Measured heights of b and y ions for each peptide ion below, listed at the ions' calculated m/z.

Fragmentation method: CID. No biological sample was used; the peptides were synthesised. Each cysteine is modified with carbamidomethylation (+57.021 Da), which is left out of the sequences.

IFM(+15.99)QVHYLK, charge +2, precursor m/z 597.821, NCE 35
260.197 12 y2
261.160 14 b2
386.694 1 b6(2+)
394.227 1 y6(2+)
408.195 7 b3
423.260 53 y3
467.744 77 y7(2+)
468.226 77 b7(2+)
524.768 10 b8(2+)
536.254 9 b4
541.279 100 y8(2+)
560.319 63 y4
635.322 14 b5
659.388 23 y5
772.381 39 b6
787.446 42 y6
934.482 66 y7
935.444 38 b7
1048.528 49 b8
1081.550 6 y8

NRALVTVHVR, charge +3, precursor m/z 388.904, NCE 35
136.079 1 b2(2+)
171.598 1 b3(2+)
175.119 13 y1
206.127 41 y3(2+)
228.140 1 b4(2+)
255.661 21 y4(2+)
271.151 2 b2
274.187 30 y2
277.674 2 b5(2+)
306.185 38 y5(2+)
328.198 18 b6(2+)
342.188 9 b3
355.719 7 y6(2+)
411.246 100 y3
412.261 21 y7(2+)
446.262 18 b8(2+)
447.780 3 y8(2+)
455.272 44 b4
495.796 5 b9(2+)
510.315 37 y4
554.341 41 b5
611.362 39 y5
655.389 24 b6
710.431 4 y6
754.457 12 b7
823.515 1 y7
891.516 1 b8

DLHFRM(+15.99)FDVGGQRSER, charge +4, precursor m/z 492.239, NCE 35
175.119 5 y1
183.103 2 y4(3+)
196.100 1 y3(2+)
229.118 3 b2
257.126 1 b4(2+)
272.799 1 b6(3+)
274.151 1 y4(2+)
296.826 1 y8(3+)
304.162 1 y2
335.169 7 y9(3+)
335.177 7 b5(2+)
338.180 1 y5(2+)
360.164 1 b8(3+)
366.177 23 b3
384.191 1 y10(3+)
391.194 2 y3
393.187 1 b9(3+)
408.695 6 b6(2+)
444.736 100 y8(2+)
473.887 9 b12(3+)
482.229 5 b7(2+)
485.237 14 y12(3+)
502.249 15 y9(2+)
513.246 70 b4
525.921 1 b13(3+)
539.742 23 b8(2+)
547.295 1 y4
575.784 11 y10(2+)
579.946 3 y14(3+)
589.277 4 b9(2+)
617.641 13 y15(3+)
617.787 13 b10(2+)
646.298 3 b11(2+)
649.301 11 y11(2+)
669.347 1 b5
675.353 1 y5
710.327 1 b12(2+)
727.352 1 y12(2+)
732.375 1 y6
788.378 1 b13(2+)
789.396 1 y7
800.886 2 y13(2+)
816.382 1 b6
831.894 1 b14(2+)
869.416 1 y14(2+)
888.465 1 y8
896.415 1 b15(2+)
1078.477 1 b8
1177.546 1 b9
1234.567 1 b10
1291.589 1 b11

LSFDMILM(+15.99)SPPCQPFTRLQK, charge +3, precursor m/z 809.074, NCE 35
272.682 1 y4(2+)
275.171 1 y2
323.206 1 y5(2+)
348.192 1 b3
388.255 1 y3
445.266 4 y7(2+)
463.219 8 b4
509.296 1 y8(2+)
544.357 2 y4
589.311 1 y9(2+)
594.259 7 b5
645.404 1 y5
686.364 76 y11(2+)
707.343 11 b6
729.880 59 y12(2+)
792.473 3 y6
803.397 2 y13(2+)
820.427 3 b7
859.939 100 y14(2+)
889.525 4 y7
916.482 44 y15(2+)
967.463 6 b8
982.002 23 y16(2+)
1017.584 1 y8
1019.483 2 b17(2+)
1054.495 7 b9
1076.025 1 b18(2+)
1140.055 2 b19(2+)
1151.547 1 b10
1177.615 1 y9
1248.600 1 b11
1274.667 1 y10
1371.720 1 y11
1408.631 1 b12
1536.690 1 b13

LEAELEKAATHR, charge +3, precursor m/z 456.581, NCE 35
175.119 1 y1
207.116 1 y3(2+)
242.635 1 y4(2+)
243.134 10 b2
278.154 1 y5(2+)
312.178 1 y2
314.171 1 b3
342.201 1 y6(2+)
406.722 1 y7(2+)
407.221 1 b7(2+)
413.226 3 y3
443.214 2 b4
478.258 1 b9(2+)
484.263 1 y4
527.786 5 y9(2+)
528.782 1 b10(2+)
555.300 2 y5
556.298 1 b5
563.304 100 y10(2+)
597.312 1 b11(2+)
627.826 21 y11(2+)
683.395 1 y6
685.340 1 b6
812.437 1 y7
813.435 1 b7
884.472 1 b8
925.521 1 y8
955.509 1 b9
1056.557 1 b10